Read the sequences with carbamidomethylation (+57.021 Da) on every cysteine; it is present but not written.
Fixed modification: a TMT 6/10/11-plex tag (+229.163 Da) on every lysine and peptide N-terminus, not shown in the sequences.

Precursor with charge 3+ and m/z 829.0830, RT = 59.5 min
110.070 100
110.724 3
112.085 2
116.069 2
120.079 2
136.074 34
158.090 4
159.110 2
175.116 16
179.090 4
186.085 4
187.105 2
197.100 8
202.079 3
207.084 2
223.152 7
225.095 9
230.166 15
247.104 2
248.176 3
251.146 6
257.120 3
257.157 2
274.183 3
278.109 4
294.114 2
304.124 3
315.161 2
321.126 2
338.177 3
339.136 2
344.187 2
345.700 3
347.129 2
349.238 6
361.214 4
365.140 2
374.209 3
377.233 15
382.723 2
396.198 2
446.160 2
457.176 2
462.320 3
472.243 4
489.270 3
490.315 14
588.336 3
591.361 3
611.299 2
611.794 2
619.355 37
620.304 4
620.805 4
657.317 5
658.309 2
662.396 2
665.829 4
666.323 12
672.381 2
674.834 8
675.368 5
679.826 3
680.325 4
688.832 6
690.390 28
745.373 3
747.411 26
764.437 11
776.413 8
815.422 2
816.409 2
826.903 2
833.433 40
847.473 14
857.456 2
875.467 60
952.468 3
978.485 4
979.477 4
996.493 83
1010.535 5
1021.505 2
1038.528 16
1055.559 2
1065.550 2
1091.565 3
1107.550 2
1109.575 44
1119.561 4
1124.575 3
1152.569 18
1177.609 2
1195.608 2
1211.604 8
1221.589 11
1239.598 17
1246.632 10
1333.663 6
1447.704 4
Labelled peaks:
- imm(H), 110.070
- imm(R-NH3), 112.085
- imm(F), 120.079
- imm(Y), 136.074
- y1-NH3, 158.090
- int. SV-CO, 159.110
- y1, 175.116
- int. GQ, 186.085
- int. SV, 187.105
- int. SH-CO, 197.100
- int. NS, 202.079
- int. SH-H2O, 207.084
- int. HL-CO, 223.152
- int. SH, 225.095
- tag ion, 230.166
- int. HL, 251.146
- int. AGQ, 257.120
- y2-NH3, 257.157
- y2, 274.183
- int. YN, 278.109
- int. SVQ, 315.161
- int. NSH-H2O, 321.126
- int. SHL, 338.177
- int. NSH, 339.136
- y3-NH3, 344.187
- int. YNS-H2O, 347.129
- a1, 349.238
- y3, 361.214
- int. YNS, 365.140
- b1, 377.233
- a2, 462.320
- y4-NH3, 472.243
- y4, 489.270
- b2, 490.315
- y5, 588.336
- a3, 591.361
- b3, 619.355
- a4, 662.396
- b4-H2O, 672.381
- y6, 675.368
- b10-H2O^2+, 679.826
- b10-NH3^2+, 680.325
- b10^2+, 688.832
- b4, 690.390
- b11^2+, 745.373
- b5, 747.411
- y7, 776.413
- y8-H2O, 815.422
- y8-NH3, 816.409
- b12^2+, 826.903
- y8, 833.433
- a6, 847.473
- b6-H2O, 857.456
- b6, 875.467
- y9-H2O, 978.485
- y9, 996.493
- a7, 1010.535
- b7-NH3, 1021.505
- b7, 1038.528
- y10-H2O, 1091.565
- y10, 1109.575
- a8, 1124.575
- b8, 1152.569
- a9, 1211.604
- b9-H2O, 1221.589
- b9, 1239.598
- y11, 1246.632
- y12, 1333.663
- y13, 1447.704
Sequence: FIEAGQYNSHLYGTSVQSVR 99%
Modified residues: only the fixed ones
Elemental formula: C108[13C]4H170N29[15N]O34
Precursor mass error: -13.2 ppm
Matched intensity: 88%
Cleavages seen: 19 of 19
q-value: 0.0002
Source protein: Disks large homolog 4 (Dlg4, Q62108)
Species: Mus musculus
Precursor neutral mass: 2484.227 Da
Residues whose order the peaks leave open: none

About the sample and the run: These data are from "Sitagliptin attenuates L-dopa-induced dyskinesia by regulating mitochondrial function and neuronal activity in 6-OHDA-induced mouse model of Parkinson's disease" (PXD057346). Sample source (organism): Mus musculus. The study tests whether sitagliptin, an antidiabetic drug, reduces L-dopa-induced dyskinesia in a mouse model of Parkinson's disease made by unilateral 6-OHDA lesion. Lesioned mice received L-dopa with vehicle or with sitagliptin for 11 days, and striatal proteomes were compared by TMT 11-plex labelling with high-pH fractionation. The sample: run type: fraction series; material: striatum; mixed conditions: vehicle + L-dopa and sitagliptin + L-dopa; fraction: fraction 07. Proteins were subjected to digestion with trypsin. Which instrument and fragmentation? Orbitrap Exploris 240 and HCD.